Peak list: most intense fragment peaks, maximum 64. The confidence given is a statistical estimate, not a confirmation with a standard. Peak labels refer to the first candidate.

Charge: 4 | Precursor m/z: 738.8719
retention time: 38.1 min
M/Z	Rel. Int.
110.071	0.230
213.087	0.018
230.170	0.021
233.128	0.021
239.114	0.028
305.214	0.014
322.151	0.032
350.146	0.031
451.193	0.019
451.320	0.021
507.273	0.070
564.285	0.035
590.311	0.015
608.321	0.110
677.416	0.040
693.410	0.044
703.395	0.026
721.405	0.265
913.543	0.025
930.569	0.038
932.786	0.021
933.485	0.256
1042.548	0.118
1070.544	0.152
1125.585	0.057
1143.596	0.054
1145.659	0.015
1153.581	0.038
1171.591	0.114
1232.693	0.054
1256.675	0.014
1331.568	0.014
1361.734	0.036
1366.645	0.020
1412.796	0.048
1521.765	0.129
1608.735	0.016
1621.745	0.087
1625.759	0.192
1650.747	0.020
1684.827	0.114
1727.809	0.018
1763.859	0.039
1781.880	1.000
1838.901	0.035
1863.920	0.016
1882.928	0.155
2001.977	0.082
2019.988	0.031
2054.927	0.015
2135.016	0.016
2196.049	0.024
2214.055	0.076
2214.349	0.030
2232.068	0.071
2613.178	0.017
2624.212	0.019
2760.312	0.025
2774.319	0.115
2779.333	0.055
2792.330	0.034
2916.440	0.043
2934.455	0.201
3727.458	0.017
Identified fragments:
| m/z | ion |
|---|---|
| 451.320 | y1 |
| 677.416 | y3 |
| 930.569 | y5 |
| 1145.659 | y7 |
| 1232.693 | y8 |
| 1361.734 | y9 |
| 1521.765 | y10 |
| 1684.827 | y11 |
| 1781.880 | y12 |
| 1882.928 | y13 |
| 2019.988 | y14 |
| 2135.016 | y15 |
| 2232.068 | y16 |
| 507.273 | b2 |
| 608.321 | b3 |
| 721.405 | b4 |
| 933.485 | b6 |
| 1070.544 | b7 |
| 1171.591 | b8 |
| 913.543 | y5-NH3 |
| 1763.859 | y12-H2O |
| 2001.977 | y14-H2O |
| 2214.055 | y16-H2O |
| 590.311 | b3-H2O |
| 703.395 | b4-H2O |
| 1153.581 | b8-H2O |
| 693.410 | a4 |
| 1042.548 | a7 |
| 1143.596 | a8 |
| 213.087 | internal PD |
| 239.114 | internal HT |
| 350.146 | internal PDH |
| 451.193 | internal PDHT |
| 110.071 | immonium H |
| 305.214 | cleaved tag |
Putative peptide: [+304.2071]-SDTLPDHTPYC[+57.0215]ESSQPRPEK[+304.2071]
How sure: high, 99%
Other possibilities: nothing close
PTMs: a TMTpro tag on the N-terminus, carbamidomethylation on C11 and a TMTpro tag on K20; Formula: C114[13C]14H200N30[15N]4O43S; Error: +0.2 ppm; Matched intensity: 74%; Bonds covered: 15 of 19; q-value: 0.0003; Protein: Centrosomal protein 170B (Cep170b, D4A1G8); Protein's organism: Rattus norvegicus; Measured neutral mass: 2951.458 Da; Residues the ladder does not order: S1-D2, S14-Q15, P16-R17, P18-E19

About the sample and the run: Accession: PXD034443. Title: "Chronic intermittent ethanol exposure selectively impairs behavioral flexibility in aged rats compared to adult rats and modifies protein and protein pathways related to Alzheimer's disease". The sample was taken from Rattus norvegicus. The protease used was trypsin. Instrument used: Q Exactive HF.